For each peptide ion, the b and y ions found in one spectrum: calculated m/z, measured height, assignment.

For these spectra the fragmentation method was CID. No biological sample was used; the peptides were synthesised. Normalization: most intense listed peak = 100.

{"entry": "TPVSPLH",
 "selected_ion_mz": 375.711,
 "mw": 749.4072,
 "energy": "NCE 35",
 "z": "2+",
 "peaks": [
  {"moz": 156.077, "height": 16, "ann": "y1+"},
  {"moz": 199.108, "height": 24, "ann": "b2+"},
  {"moz": 269.161, "height": 3, "ann": "y2+"},
  {"moz": 276.661, "height": 9, "ann": "y5++"},
  {"moz": 298.176, "height": 26, "ann": "b3+"},
  {"moz": 325.187, "height": 100, "ann": "y6++"},
  {"moz": 366.214, "height": 57, "ann": "y3+"},
  {"moz": 385.208, "height": 4, "ann": "b4+"},
  {"moz": 453.246, "height": 37, "ann": "y4+"},
  {"moz": 552.314, "height": 59, "ann": "y5+"},
  {"moz": 595.345, "height": 14, "ann": "b6+"},
  {"moz": 649.367, "height": 5, "ann": "y6+"}
]}

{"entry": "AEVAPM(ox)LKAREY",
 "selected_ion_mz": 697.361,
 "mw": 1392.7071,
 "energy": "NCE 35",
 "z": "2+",
 "peaks": [
  {"moz": 201.087, "height": 5, "ann": "b2+"},
  {"moz": 300.155, "height": 19, "ann": "b3+"},
  {"moz": 311.124, "height": 2, "ann": "y2+"},
  {"moz": 371.193, "height": 10, "ann": "b4+"},
  {"moz": 390.224, "height": 2, "ann": "y6++"},
  {"moz": 428.733, "height": 48, "ann": "b8++"},
  {"moz": 463.742, "height": 5, "ann": "y7++"},
  {"moz": 464.252, "height": 3, "ann": "b9++"},
  {"moz": 467.225, "height": 10, "ann": "y3+"},
  {"moz": 468.245, "height": 5, "ann": "b5+"},
  {"moz": 512.268, "height": 73, "ann": "y8++"},
  {"moz": 538.262, "height": 21, "ann": "y4+"},
  {"moz": 542.303, "height": 15, "ann": "b10++"},
  {"moz": 547.787, "height": 36, "ann": "y9++"},
  {"moz": 597.321, "height": 75, "ann": "y10++"},
  {"moz": 606.824, "height": 68, "ann": "b11++"},
  {"moz": 615.281, "height": 11, "ann": "b6+"},
  {"moz": 661.842, "height": 34, "ann": "y11++"},
  {"moz": 666.357, "height": 100, "ann": "y5+"},
  {"moz": 728.365, "height": 5, "ann": "b7+"},
  {"moz": 779.441, "height": 9, "ann": "y6+"},
  {"moz": 856.460, "height": 1, "ann": "b8+"},
  {"moz": 926.476, "height": 4, "ann": "y7+"},
  {"moz": 927.497, "height": 5, "ann": "b9+"},
  {"moz": 1023.529, "height": 63, "ann": "y8+"},
  {"moz": 1083.598, "height": 4, "ann": "b10+"},
  {"moz": 1094.566, "height": 11, "ann": "y9+"},
  {"moz": 1193.635, "height": 2, "ann": "y10+"},
  {"moz": 1212.641, "height": 2, "ann": "b11+"}
]}

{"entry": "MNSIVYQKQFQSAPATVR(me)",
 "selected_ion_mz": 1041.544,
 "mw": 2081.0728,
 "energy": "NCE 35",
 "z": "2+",
 "peaks": [
  {"moz": 333.123, "height": 3, "ann": "b3+"},
  {"moz": 389.251, "height": 6, "ann": "y3+"},
  {"moz": 446.207, "height": 7, "ann": "b4+"},
  {"moz": 460.288, "height": 6, "ann": "y4+"},
  {"moz": 545.275, "height": 6, "ann": "b5+"},
  {"moz": 546.779, "height": 3, "ann": "b9++"},
  {"moz": 557.341, "height": 84, "ann": "y5+"},
  {"moz": 559.801, "height": 5, "ann": "y10++"},
  {"moz": 620.313, "height": 2, "ann": "b10++"},
  {"moz": 623.849, "height": 6, "ann": "y11++"},
  {"moz": 628.378, "height": 37, "ann": "y6+"},
  {"moz": 684.342, "height": 3, "ann": "b11++"},
  {"moz": 687.878, "height": 6, "ann": "y12++"},
  {"moz": 708.339, "height": 5, "ann": "b6+"},
  {"moz": 715.410, "height": 60, "ann": "y7+"},
  {"moz": 727.858, "height": 2, "ann": "b12++"},
  {"moz": 763.377, "height": 2, "ann": "b13++"},
  {"moz": 769.410, "height": 36, "ann": "y13++"},
  {"moz": 811.903, "height": 1, "ann": "b14++"},
  {"moz": 818.944, "height": 31, "ann": "y14++"},
  {"moz": 836.397, "height": 14, "ann": "b7+"},
  {"moz": 843.468, "height": 46, "ann": "y8+"},
  {"moz": 847.422, "height": 1, "ann": "b15++"},
  {"moz": 875.486, "height": 2, "ann": "y15++"},
  {"moz": 897.946, "height": 3, "ann": "b16++"},
  {"moz": 919.002, "height": 1, "ann": "y16++"},
  {"moz": 947.480, "height": 10, "ann": "b17++"},
  {"moz": 964.492, "height": 7, "ann": "b8+"},
  {"moz": 976.023, "height": 10, "ann": "y17++"},
  {"moz": 990.537, "height": 83, "ann": "y9+"},
  {"moz": 1092.551, "height": 22, "ann": "b9+"},
  {"moz": 1118.595, "height": 100, "ann": "y10+"},
  {"moz": 1239.619, "height": 18, "ann": "b10+"},
  {"moz": 1246.690, "height": 57, "ann": "y11+"},
  {"moz": 1367.678, "height": 11, "ann": "b11+"},
  {"moz": 1374.749, "height": 29, "ann": "y12+"},
  {"moz": 1454.710, "height": 7, "ann": "b12+"},
  {"moz": 1525.747, "height": 9, "ann": "b13+"},
  {"moz": 1537.812, "height": 26, "ann": "y13+"},
  {"moz": 1622.800, "height": 2, "ann": "b14+"},
  {"moz": 1636.881, "height": 8, "ann": "y14+"}
]}

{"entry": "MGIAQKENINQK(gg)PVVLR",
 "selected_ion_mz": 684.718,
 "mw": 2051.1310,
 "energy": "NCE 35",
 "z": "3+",
 "peaks": [
  {"moz": 288.203, "height": 5, "ann": "y2+"},
  {"moz": 292.200, "height": 1, "ann": "y5++"},
  {"moz": 302.153, "height": 7, "ann": "b3+"},
  {"moz": 373.190, "height": 4, "ann": "b4+"},
  {"moz": 387.271, "height": 4, "ann": "y3+"},
  {"moz": 413.269, "height": 7, "ann": "y6++"},
  {"moz": 436.718, "height": 2, "ann": "b8++"},
  {"moz": 477.298, "height": 5, "ann": "y7++"},
  {"moz": 486.340, "height": 4, "ann": "y4+"},
  {"moz": 493.260, "height": 2, "ann": "b9++"},
  {"moz": 501.249, "height": 6, "ann": "b5+"},
  {"moz": 534.320, "height": 12, "ann": "y8++"},
  {"moz": 550.282, "height": 4, "ann": "b10++"},
  {"moz": 583.393, "height": 100, "ann": "y5+"},
  {"moz": 590.862, "height": 4, "ann": "y9++"},
  {"moz": 614.311, "height": 9, "ann": "b11++"},
  {"moz": 629.344, "height": 3, "ann": "b6+"},
  {"moz": 647.883, "height": 6, "ann": "y10++"},
  {"moz": 712.404, "height": 5, "ann": "y11++"},
  {"moz": 735.380, "height": 33, "ann": "b12++"},
  {"moz": 758.387, "height": 3, "ann": "b7+"},
  {"moz": 776.452, "height": 17, "ann": "y12++"},
  {"moz": 783.906, "height": 1, "ann": "b13++"},
  {"moz": 825.531, "height": 17, "ann": "y6+"},
  {"moz": 833.441, "height": 4, "ann": "b14++"},
  {"moz": 840.481, "height": 13, "ann": "y13++"},
  {"moz": 872.429, "height": 5, "ann": "b8+"},
  {"moz": 876.000, "height": 52, "ann": "y14++"},
  {"moz": 882.975, "height": 5, "ann": "b15++"},
  {"moz": 932.542, "height": 7, "ann": "y15++"},
  {"moz": 939.517, "height": 4, "ann": "b16++"},
  {"moz": 953.589, "height": 10, "ann": "y7+"},
  {"moz": 961.053, "height": 10, "ann": "y16++"},
  {"moz": 985.514, "height": 15, "ann": "b9+"},
  {"moz": 1067.632, "height": 6, "ann": "y8+"},
  {"moz": 1099.556, "height": 6, "ann": "b10+"},
  {"moz": 1227.615, "height": 2, "ann": "b11+"}
]}

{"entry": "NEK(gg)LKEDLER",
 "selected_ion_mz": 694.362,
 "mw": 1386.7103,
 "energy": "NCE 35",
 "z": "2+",
 "peaks": [
  {"moz": 244.093, "height": 4, "ann": "b2+"},
  {"moz": 304.162, "height": 6, "ann": "y2+"},
  {"moz": 331.161, "height": 1, "ann": "y5++"},
  {"moz": 364.208, "height": 2, "ann": "b5++"},
  {"moz": 417.246, "height": 62, "ann": "y3+"},
  {"moz": 428.730, "height": 4, "ann": "b6++"},
  {"moz": 451.751, "height": 2, "ann": "y7++"},
  {"moz": 486.231, "height": 32, "ann": "b3+"},
  {"moz": 532.273, "height": 28, "ann": "y4+"},
  {"moz": 572.820, "height": 100, "ann": "y8++"},
  {"moz": 599.315, "height": 34, "ann": "b4+"},
  {"moz": 607.307, "height": 4, "ann": "b9++"},
  {"moz": 637.341, "height": 89, "ann": "y9++"},
  {"moz": 661.315, "height": 72, "ann": "y5+"},
  {"moz": 727.410, "height": 5, "ann": "b5+"},
  {"moz": 789.410, "height": 62, "ann": "y6+"},
  {"moz": 856.452, "height": 12, "ann": "b6+"},
  {"moz": 902.494, "height": 58, "ann": "y7+"},
  {"moz": 971.479, "height": 44, "ann": "b7+"},
  {"moz": 1084.563, "height": 5, "ann": "b8+"},
  {"moz": 1144.632, "height": 14, "ann": "y8+"},
  {"moz": 1213.606, "height": 17, "ann": "b9+"}
]}

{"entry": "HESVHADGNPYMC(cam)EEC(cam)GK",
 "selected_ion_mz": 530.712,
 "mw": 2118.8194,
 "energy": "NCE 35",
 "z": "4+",
 "peaks": [
  {"moz": 204.134, "height": 2, "ann": "y2+"},
  {"moz": 348.821, "height": 8, "ann": "b10+++"},
  {"moz": 364.165, "height": 3, "ann": "y3+"},
  {"moz": 388.670, "height": 7, "ann": "b7++"},
  {"moz": 391.644, "height": 22, "ann": "y6++"},
  {"moz": 403.176, "height": 45, "ann": "b11+++"},
  {"moz": 417.180, "height": 2, "ann": "b8++"},
  {"moz": 446.856, "height": 16, "ann": "b12+++"},
  {"moz": 453.209, "height": 3, "ann": "b4+"},
  {"moz": 457.164, "height": 19, "ann": "y7++"},
  {"moz": 474.202, "height": 64, "ann": "b9++"},
  {"moz": 493.208, "height": 10, "ann": "y4+"},
  {"moz": 500.199, "height": 11, "ann": "b13+++"},
  {"moz": 522.728, "height": 27, "ann": "b10++"},
  {"moz": 543.214, "height": 3, "ann": "b14+++"},
  {"moz": 586.228, "height": 5, "ann": "b15+++"},
  {"moz": 587.222, "height": 4, "ann": "y9++"},
  {"moz": 590.268, "height": 7, "ann": "b5+"},
  {"moz": 604.260, "height": 100, "ann": "b11++"},
  {"moz": 622.250, "height": 15, "ann": "y5+"},
  {"moz": 658.579, "height": 1, "ann": "b17+++"},
  {"moz": 661.305, "height": 1, "ann": "b6+"},
  {"moz": 669.780, "height": 40, "ann": "b12++"},
  {"moz": 672.755, "height": 2, "ann": "y11++"},
  {"moz": 749.796, "height": 6, "ann": "b13++"},
  {"moz": 765.786, "height": 2, "ann": "y13++"},
  {"moz": 782.281, "height": 47, "ann": "y6+"},
  {"moz": 814.317, "height": 2, "ann": "b14++"},
  {"moz": 913.321, "height": 35, "ann": "y7+"}
]}

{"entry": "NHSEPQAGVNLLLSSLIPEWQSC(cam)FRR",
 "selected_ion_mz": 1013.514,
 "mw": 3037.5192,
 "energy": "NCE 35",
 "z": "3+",
 "peaks": [
  {"moz": 339.141, "height": 1, "ann": "b3+"},
  {"moz": 468.184, "height": 4, "ann": "b4+"},
  {"moz": 520.248, "height": 2, "ann": "y7++"},
  {"moz": 633.296, "height": 8, "ann": "y9++"},
  {"moz": 689.838, "height": 2, "ann": "y10++"},
  {"moz": 746.380, "height": 1, "ann": "y11++"},
  {"moz": 764.332, "height": 2, "ann": "b7+"},
  {"moz": 774.394, "height": 1, "ann": "b15++"},
  {"moz": 830.936, "height": 1, "ann": "b16++"},
  {"moz": 833.412, "height": 3, "ann": "y13++"},
  {"moz": 853.410, "height": 1, "ann": "y6+"},
  {"moz": 887.478, "height": 2, "ann": "b17++"},
  {"moz": 889.954, "height": 3, "ann": "y14++"},
  {"moz": 920.422, "height": 2, "ann": "b9+"},
  {"moz": 936.005, "height": 1, "ann": "b18++"},
  {"moz": 946.496, "height": 2, "ann": "y15++"},
  {"moz": 1000.526, "height": 1, "ann": "b19++"},
  {"moz": 1003.038, "height": 30, "ann": "y16++"},
  {"moz": 1060.059, "height": 2, "ann": "y17++"},
  {"moz": 1093.566, "height": 2, "ann": "b20++"},
  {"moz": 1109.594, "height": 2, "ann": "y18++"},
  {"moz": 1138.104, "height": 4, "ann": "y19++"},
  {"moz": 1147.549, "height": 1, "ann": "b11+"},
  {"moz": 1173.623, "height": 7, "ann": "y20++"},
  {"moz": 1260.633, "height": 1, "ann": "b12+"},
  {"moz": 1281.126, "height": 2, "ann": "b23++"},
  {"moz": 1286.179, "height": 100, "ann": "y22++"},
  {"moz": 1350.700, "height": 27, "ann": "y23++"},
  {"moz": 1394.216, "height": 41, "ann": "y24++"},
  {"moz": 1432.711, "height": 2, "ann": "b25++"}
]}

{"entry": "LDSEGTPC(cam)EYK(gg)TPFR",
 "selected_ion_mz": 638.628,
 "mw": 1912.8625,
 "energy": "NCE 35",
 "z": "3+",
 "peaks": [
  {"moz": 229.118, "height": 7, "ann": "b2+"},
  {"moz": 316.150, "height": 2, "ann": "b3+"},
  {"moz": 381.716, "height": 3, "ann": "y5++"},
  {"moz": 419.240, "height": 11, "ann": "y3+"},
  {"moz": 445.193, "height": 3, "ann": "b4+"},
  {"moz": 463.248, "height": 8, "ann": "y6++"},
  {"moz": 520.288, "height": 13, "ann": "y4+"},
  {"moz": 527.769, "height": 2, "ann": "y7++"},
  {"moz": 603.262, "height": 6, "ann": "b6+"},
  {"moz": 607.785, "height": 2, "ann": "y8++"},
  {"moz": 656.311, "height": 50, "ann": "y9++"},
  {"moz": 697.798, "height": 3, "ann": "b11++"},
  {"moz": 706.835, "height": 13, "ann": "y10++"},
  {"moz": 735.346, "height": 32, "ann": "y11++"},
  {"moz": 748.322, "height": 1, "ann": "b12++"},
  {"moz": 762.426, "height": 4, "ann": "y5+"},
  {"moz": 799.867, "height": 6, "ann": "y12++"},
  {"moz": 843.383, "height": 100, "ann": "y13++"},
  {"moz": 900.896, "height": 17, "ann": "y14++"},
  {"moz": 925.489, "height": 2, "ann": "y6+"},
  {"moz": 989.388, "height": 1, "ann": "b9+"},
  {"moz": 1054.532, "height": 1, "ann": "y7+"},
  {"moz": 1311.615, "height": 1, "ann": "y9+"}
]}